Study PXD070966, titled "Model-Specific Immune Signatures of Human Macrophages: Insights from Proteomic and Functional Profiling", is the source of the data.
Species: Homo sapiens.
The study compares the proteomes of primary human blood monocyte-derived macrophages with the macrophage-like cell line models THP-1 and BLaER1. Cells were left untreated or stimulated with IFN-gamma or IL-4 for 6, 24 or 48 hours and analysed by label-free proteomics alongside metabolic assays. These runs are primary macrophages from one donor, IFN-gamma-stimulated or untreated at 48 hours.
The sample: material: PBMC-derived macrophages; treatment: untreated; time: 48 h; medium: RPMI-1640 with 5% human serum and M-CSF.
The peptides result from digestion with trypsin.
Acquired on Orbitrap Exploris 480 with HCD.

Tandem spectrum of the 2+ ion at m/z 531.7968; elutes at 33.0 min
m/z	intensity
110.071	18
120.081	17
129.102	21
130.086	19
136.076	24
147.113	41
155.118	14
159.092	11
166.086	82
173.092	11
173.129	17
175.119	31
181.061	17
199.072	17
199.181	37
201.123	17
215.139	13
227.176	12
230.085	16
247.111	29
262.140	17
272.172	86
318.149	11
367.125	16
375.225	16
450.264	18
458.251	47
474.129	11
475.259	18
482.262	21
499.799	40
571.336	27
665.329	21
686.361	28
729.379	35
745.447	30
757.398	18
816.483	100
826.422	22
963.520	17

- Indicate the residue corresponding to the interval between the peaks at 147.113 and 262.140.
  The peaks are 115.027 apart, matching aspartate (D) with residue mass 115.027.

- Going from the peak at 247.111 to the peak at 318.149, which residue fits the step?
  The distance between the peaks is 71.038, which fits the residue mass of alanine (A), 71.037.

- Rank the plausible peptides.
  VM[Oxidation]AGSLLLDK, 0.99

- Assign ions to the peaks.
  y1-H2O 129.102, y1-NH3 130.086, y1 147.113, b2 247.111, y2 262.140, b3 318.149, y3 375.225, y9-CH4SO 2+ 450.264, y9 2+ 482.262, parent-CH4SO 2+ 499.799, y7 745.447, y8 816.483, y9 963.520

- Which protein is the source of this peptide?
  Cytoplasmic FMR1-interacting protein 1 (CYFIP1, Q7L576), residues 716 to 725.

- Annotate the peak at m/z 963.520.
  The ion y9 gives the peak at m/z 963.520; it corresponds to the last 9 residues (MAGSLLLDK), charge 1+.

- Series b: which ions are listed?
  b2 and b3.

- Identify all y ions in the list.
  y1, y2, y3, y7, y8 and y9.